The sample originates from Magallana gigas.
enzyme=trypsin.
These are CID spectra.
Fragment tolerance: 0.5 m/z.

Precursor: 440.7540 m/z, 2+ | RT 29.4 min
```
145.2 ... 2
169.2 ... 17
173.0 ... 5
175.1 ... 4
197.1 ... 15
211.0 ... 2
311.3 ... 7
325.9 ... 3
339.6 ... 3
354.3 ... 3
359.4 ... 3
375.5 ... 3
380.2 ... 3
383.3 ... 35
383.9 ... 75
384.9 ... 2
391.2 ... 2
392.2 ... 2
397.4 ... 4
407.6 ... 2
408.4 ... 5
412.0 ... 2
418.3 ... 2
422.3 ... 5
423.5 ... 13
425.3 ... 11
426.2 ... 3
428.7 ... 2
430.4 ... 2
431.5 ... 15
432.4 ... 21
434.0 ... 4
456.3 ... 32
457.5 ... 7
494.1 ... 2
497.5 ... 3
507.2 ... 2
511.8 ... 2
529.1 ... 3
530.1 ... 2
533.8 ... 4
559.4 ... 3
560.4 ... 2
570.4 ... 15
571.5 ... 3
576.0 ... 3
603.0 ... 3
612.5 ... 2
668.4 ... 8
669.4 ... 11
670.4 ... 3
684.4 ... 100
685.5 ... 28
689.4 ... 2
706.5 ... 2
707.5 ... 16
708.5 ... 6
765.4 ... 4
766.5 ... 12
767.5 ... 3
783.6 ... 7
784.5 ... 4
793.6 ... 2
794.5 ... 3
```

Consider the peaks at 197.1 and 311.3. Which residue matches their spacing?
Subtraction gives 114.2, which matches the residue mass of asparagine (N) (114.0).

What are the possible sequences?
PVNNPALR (99%)

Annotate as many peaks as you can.
mz,ion
175.1,y1
359.4,y3
456.3,y4
570.4,y5
684.4,y6
783.6,y7
197.1,b2
311.3,b3
425.3,b4
706.5,b7
766.5,y7-NH3
689.4,b7-NH3
169.2,a2
426.2,b4 M+1
457.5,y4 M+1
571.5,y5 M+1
685.5,y6 M+1
767.5,y7-NH3 M+1
784.5,y7 M+1

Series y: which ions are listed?
y1, y3, y4, y5, y6 and y7.

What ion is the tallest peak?
The peak at m/z 684.4 comes from y6, that is, the last 6 residues (NNPALR), charge 1+.

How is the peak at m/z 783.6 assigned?
It is y7 at m/z 783.6: the last 7 residues (VNNPALR), charge 1+.